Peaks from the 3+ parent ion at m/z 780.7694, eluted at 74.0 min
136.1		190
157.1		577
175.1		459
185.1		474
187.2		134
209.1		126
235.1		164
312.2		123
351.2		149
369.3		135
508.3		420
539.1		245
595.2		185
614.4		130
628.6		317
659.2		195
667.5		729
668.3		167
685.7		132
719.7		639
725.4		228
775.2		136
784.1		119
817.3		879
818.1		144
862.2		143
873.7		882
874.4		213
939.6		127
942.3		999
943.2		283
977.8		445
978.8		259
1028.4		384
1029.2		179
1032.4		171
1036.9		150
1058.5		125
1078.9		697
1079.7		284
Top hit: AITTAHLALDAADRLWIPVHR
Est. probability: 99%
Close rivals: none in contention
Chemical formula: C106H170N32O28
Error: +0.1 ppm
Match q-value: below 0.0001
Source protein: 2,3-bisphosphoglycerate-dependent phosphoglycerate mutase (gpmA, A0QR00)
Location: 61-81
Species: Mycolicibacterium smegmatis
Observed mass: 2339.286 Da
Stretches of unproven order: A1-I2, A8-D10, A11-I17, P18-V19
Ions assigned:
y1 175.1
y2 312.2
y4 508.3
y11(2+) 667.5
y14(2+) 817.3
y15(2+) 873.7
y16(2+) 942.3
y16(3+) 628.6
y17(2+) 977.8
y18(2+) 1028.4
y18(3+) 685.7
y19(2+) 1078.9
y19(3+) 719.7
b2 185.1
b6 595.2
b4-18 369.3
b9-18 874.4
a2 or y1-18 157.1

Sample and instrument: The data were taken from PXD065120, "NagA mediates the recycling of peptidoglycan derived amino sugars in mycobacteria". Sample species: Mycolicibacterium smegmatis. Recorded for this sample: material: whole cells; medium: Middlebrook 7H9; time: mid-exponential phase (OD600 0.8); genotype: nagA deletion mutant. The digest was prepared with trypsin. Acquired on Orbitrap Fusion. Fragments were measured at unit resolution, so match them within 0.5 m/z.